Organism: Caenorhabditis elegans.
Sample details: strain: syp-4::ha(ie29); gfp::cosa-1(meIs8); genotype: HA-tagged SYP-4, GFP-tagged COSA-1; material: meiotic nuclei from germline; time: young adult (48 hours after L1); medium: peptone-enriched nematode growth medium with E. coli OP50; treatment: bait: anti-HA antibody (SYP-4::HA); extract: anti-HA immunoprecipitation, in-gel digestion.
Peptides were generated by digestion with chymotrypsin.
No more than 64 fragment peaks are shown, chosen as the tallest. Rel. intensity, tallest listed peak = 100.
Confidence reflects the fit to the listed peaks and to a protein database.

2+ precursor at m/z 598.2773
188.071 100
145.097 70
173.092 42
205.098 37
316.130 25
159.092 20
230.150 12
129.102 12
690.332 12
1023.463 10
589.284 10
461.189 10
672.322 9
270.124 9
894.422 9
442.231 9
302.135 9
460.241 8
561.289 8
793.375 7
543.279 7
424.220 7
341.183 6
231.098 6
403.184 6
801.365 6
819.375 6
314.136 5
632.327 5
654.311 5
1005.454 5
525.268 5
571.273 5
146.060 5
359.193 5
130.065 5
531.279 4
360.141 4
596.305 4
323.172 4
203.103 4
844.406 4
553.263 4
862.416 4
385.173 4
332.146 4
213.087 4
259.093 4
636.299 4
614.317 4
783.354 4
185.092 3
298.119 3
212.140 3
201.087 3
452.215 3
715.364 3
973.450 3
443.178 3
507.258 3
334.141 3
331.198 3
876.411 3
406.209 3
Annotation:
* 205.098 = y1
* 334.141 = y2
* 793.375 = y6
* 894.422 = y7
* 1023.463 = y8
* 173.092 = b2
* 302.135 = b3
* 403.184 = b4
* 531.279 = b5
* 632.327 = b6
* 862.416 = b8
* 316.130 = y2-H2O
* 876.411 = y7-H2O
* 1005.454 = y8-H2O
* 385.173 = b4-H2O
* 614.317 = b6-H2O
* 715.364 = b7-H2O
* 844.406 = b8-H2O
* 973.450 = b9-H2O
* 145.097 = a2
* 185.092 = internal TT-H2O
* 201.087 = internal AE
* 203.103 = internal TT
* 212.140 = internal TK-H2O
* 213.087 = internal ET-H2O
* 230.150 = internal TK
* 231.098 = internal ET
* 259.093 = internal EE
* 314.136 = internal TTE-H2O
* 331.198 = internal TKT
* 332.146 = internal TTE
* 341.183 = internal ETK-H2O
* 359.193 = internal ETK
* 360.141 = internal TEE
* 460.241 = internal ETKT
* 461.189 = internal TTEE
* 159.092 = immonium W
Peptide call: TAETKTTEEW (near certain, 99%)
Formula: C51H78N12O21
Error: -0.3 ppm
Share of listed intensity explained: 59%
Backbone bonds with an ion: 7 of 9
Source protein: Small ribosomal subunit protein uS2 (rps-0, P46769)
Location: 258-267
Precursor neutral mass: 1194.540 Da
Stretches of unproven order: T1-A2, T7-E8